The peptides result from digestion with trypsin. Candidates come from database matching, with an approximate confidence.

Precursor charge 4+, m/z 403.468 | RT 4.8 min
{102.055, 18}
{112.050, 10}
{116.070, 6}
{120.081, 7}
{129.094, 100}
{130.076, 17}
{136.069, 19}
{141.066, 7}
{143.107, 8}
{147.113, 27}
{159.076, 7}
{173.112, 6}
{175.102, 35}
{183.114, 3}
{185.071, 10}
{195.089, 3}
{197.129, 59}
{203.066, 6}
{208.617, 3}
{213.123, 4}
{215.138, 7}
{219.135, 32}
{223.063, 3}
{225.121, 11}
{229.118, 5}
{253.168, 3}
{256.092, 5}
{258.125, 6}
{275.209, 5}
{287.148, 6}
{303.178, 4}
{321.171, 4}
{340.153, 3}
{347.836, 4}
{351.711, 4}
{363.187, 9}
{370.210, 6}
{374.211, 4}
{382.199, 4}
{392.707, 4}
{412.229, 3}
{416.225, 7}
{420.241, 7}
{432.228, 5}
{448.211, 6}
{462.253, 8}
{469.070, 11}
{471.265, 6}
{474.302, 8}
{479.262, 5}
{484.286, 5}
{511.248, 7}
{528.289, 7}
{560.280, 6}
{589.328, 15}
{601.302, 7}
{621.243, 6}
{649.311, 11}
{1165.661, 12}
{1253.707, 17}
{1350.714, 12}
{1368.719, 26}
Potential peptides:
- ELDSAQKHIDAGAKK (0.80)
- ELDSAQKHLDAGAKK (0.20)
Mass alone cannot separate the I and L versions.
Measured neutral mass: 1609.843 Da
Explained peaks (first sequence): a1 (102.055), y1 (147.113), a2 (215.138), b2-H2O (225.121), y2 (275.209), b3-H2O (340.153), y7^2 (351.711), y8^2 (420.241), y5 (474.302), y9^2 (484.286), b10-H2O^2 (560.280), y6 (589.328), y12 (1253.707), y13-H2O (1350.714), y13 (1368.719)